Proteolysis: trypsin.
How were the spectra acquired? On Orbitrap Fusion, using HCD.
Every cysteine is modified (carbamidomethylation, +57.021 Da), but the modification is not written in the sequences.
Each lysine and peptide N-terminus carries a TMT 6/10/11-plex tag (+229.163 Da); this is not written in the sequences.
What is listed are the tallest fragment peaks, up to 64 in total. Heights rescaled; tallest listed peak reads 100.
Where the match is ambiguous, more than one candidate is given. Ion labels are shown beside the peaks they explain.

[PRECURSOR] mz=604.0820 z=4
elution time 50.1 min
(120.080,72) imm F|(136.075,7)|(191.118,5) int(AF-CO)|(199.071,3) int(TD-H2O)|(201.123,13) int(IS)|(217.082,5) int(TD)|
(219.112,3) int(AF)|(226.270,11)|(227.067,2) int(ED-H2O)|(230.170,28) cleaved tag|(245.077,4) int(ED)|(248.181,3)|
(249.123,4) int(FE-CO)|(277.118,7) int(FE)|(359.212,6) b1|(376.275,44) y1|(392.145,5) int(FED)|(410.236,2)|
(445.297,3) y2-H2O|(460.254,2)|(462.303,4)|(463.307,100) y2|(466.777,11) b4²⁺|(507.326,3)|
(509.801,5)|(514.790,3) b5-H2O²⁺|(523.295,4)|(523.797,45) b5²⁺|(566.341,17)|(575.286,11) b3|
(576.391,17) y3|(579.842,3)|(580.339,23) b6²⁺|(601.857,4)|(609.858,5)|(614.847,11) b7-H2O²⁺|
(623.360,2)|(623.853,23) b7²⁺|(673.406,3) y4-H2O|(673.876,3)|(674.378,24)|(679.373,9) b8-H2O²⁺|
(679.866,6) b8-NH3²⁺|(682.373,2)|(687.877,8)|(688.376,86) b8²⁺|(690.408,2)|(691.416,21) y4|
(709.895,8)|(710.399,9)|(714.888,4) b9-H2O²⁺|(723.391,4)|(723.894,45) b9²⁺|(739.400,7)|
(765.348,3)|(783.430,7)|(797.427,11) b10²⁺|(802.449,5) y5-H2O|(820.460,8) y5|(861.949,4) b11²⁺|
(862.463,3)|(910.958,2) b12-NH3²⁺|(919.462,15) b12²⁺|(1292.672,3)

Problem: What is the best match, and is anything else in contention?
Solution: ETDKNISEAFEDLSK (very strong)